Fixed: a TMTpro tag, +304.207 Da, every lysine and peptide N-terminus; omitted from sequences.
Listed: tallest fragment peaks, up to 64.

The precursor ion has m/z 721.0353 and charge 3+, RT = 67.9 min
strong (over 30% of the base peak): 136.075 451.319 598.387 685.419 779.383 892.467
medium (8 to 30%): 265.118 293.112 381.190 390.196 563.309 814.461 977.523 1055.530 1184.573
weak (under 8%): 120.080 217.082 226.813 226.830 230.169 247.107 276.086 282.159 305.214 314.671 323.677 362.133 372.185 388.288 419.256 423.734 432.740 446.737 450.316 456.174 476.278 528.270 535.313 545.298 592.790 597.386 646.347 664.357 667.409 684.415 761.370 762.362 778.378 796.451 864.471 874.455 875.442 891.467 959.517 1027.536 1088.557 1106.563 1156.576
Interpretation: NGSTDIYEYESFK 99%
Mods: only the fixed ones
Molecular formula: C85[13C]14H147N17[15N]4O32
Precursor mass error: -1.5 ppm
Explained intensity: 86%
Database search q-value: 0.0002
Protein's organism: Bdellovibrio bacteriovorus
Residues the ladder does not order: none
What each peak is:
120.080: imm F
136.075: imm Y
217.082: TD internal
265.118: YE-CO internal
293.112: YE internal
305.214: tag ion
419.256: b1+
451.319: y1+
456.174: YEY internal
476.278: b2+
535.313: a3+
545.298: b3-H2O+
563.309: b3+
598.387: y2+
646.347: b4-H2O+
664.357: b4+
667.409: y3-H2O+
685.419: y3+
761.370: b5-H2O+
762.362: b5-NH3+
779.383: b5+
796.451: y4-H2O+
814.461: y4+
864.471: a6+
874.455: b6-H2O+
875.442: b6-NH3+
892.467: b6+
959.517: y5-H2O+
977.523: y5+
1027.536: a7+
1055.530: b7+
1088.557: y6-H2O+
1106.563: y6+
1156.576: a8+
1184.573: b8+

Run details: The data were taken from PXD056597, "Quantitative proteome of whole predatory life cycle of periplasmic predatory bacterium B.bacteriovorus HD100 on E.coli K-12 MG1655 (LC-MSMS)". The sample originates from Bdellovibrio bacteriovorus HD100. Conditions of this sample: strain: HD100 and K-12 MG1655; material: cell pellet; genotype: wild type; medium: Ca/HEPES buffer. Cleaved with trypsin. Data acquired on Orbitrap Fusion Lumos.